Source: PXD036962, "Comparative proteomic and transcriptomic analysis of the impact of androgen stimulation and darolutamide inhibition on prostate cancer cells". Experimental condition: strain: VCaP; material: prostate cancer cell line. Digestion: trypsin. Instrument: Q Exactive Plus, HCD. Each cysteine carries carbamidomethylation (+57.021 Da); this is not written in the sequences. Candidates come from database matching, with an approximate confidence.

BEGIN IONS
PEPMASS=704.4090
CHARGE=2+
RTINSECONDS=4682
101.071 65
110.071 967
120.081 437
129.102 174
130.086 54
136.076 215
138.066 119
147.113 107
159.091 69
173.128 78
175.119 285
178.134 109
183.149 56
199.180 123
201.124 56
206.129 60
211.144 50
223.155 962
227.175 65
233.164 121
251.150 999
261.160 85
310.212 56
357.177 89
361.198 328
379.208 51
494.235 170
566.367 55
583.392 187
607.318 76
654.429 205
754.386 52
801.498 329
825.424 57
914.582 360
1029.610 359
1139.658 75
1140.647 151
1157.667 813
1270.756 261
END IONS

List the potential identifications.
HLQDLFAPLVVR - 99%

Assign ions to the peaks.
101.07 (immonium Q), 110.07 (immonium H), 120.08 (immonium F), 175.12 (y1), 183.15 (internal PL-CO), 211.14 (internal PL), 223.16 (a2), 233.16 (internal LF-CO), 251.15 (b2), 261.16 (internal LF), 310.21 (internal PLV), 357.18 (internal LQD), 361.20 (b3-H2O), 379.21 (b3), 494.24 (b4), 566.37 (y5-NH3), 583.39 (y5), 607.32 (b5), 654.43 (y6), 754.39 (b6), 801.50 (y7), 825.42 (b7), 914.58 (y8), 1029.61 (y9), 1139.66 (y10-H2O), 1140.65 (y10-NH3), 1157.67 (y10), 1270.76 (y11)

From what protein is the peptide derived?
Calcium-dependent secretion activator 1 (CADPS, Q9ULU8), residues 972 to 983.